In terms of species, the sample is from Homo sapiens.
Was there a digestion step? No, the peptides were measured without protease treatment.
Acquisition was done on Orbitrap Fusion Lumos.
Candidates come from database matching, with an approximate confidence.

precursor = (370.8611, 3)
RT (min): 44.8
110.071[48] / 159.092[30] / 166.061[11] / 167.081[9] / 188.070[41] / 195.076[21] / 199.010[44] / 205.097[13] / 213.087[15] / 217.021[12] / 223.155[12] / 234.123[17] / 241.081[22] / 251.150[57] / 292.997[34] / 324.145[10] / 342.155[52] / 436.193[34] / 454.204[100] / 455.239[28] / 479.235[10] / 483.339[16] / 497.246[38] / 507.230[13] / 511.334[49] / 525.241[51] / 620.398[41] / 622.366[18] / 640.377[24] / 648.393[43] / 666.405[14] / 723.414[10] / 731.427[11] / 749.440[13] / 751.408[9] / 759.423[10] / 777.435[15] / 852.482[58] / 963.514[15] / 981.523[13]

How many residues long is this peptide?
Residue count: 9.

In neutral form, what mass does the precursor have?
Computed: 1109.561 Da. Method: (m/z − 1.00728) × 3.

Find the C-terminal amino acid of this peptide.
The residue is tryptophan (W).

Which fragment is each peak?
b4-18 454.204; y7 852.482; int(LH) 251.150; y2 342.155; b5-18 525.241; immonium H 110.071; immonium W 159.092; y3 455.239; b2-18 241.081; y8-18 963.514; y8 981.523; y1 205.097; int(LH-28) 223.155; y2-18 324.145; b7-18 751.408

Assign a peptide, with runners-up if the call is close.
{"EEGRALLHW": "99%"}

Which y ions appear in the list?
y1, y2, y3, y7 and y8.

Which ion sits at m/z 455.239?
m/z 455.239, ion y3, the last 3 residues (LHW), charge 1+.